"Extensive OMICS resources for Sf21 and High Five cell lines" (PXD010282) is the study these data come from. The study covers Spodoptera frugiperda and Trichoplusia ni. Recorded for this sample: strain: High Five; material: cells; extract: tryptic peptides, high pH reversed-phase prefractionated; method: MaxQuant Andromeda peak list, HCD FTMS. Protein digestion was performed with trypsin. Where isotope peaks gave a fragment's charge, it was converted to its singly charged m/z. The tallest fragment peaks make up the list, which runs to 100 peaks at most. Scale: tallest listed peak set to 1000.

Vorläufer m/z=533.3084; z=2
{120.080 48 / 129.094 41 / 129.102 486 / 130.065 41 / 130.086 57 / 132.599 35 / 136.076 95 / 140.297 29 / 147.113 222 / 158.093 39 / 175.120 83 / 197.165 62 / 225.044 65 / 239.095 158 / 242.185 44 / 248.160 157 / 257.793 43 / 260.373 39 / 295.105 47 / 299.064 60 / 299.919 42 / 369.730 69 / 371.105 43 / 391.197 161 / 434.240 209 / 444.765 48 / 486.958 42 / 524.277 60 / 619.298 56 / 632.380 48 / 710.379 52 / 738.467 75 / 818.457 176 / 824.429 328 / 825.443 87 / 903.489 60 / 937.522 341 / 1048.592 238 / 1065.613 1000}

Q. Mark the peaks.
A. 129.102 (y1-H2O); 130.086 (y1-NH3); 136.076 (immonium Y); 147.113 (y1); 242.185 (b2); 248.160 (y2); 391.197 (LNY internal); 434.240 (y3); 632.380 (b5); 710.379 (y5); 818.457 (b6); 824.429 (y6); 937.522 (y7); 1065.613 (precursor)

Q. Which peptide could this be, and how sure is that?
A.
1. KLNYLWTK, probability 99%

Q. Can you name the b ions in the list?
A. b2, b5 and b6.

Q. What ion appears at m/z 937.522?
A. m/z 937.522 is due to y7, that is, the last 7 residues (LNYLWTK), charge 1+.